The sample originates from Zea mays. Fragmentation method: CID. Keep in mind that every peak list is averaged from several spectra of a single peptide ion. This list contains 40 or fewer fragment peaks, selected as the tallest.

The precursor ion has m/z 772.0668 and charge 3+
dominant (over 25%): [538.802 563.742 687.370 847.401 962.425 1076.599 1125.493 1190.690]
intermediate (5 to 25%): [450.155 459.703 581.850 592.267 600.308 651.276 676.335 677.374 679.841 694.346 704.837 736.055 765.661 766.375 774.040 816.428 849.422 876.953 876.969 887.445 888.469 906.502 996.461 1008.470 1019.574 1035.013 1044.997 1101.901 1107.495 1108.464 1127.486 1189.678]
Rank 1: LLVVHESQLGIYDGNLDC(cam)LR
Certainty: fairly confident
PTMs: carbamidomethylation on C18
Theoretical neutral mass: 2313.1787 Da
Cleavages seen: 7 of 19
Fragment ions: 676.335 -> y5, 847.401 -> y7, 962.425 -> y8, 1125.493 -> y9, 704.837 -> y12++, 906.502 -> b8, 1019.574 -> b9, 1076.599 -> b10, 538.802 -> b10++, 1189.678 -> b11, 1108.464 -> y9-NH3, 766.375 -> p-NH3+++, 450.155 -> int(YDGN)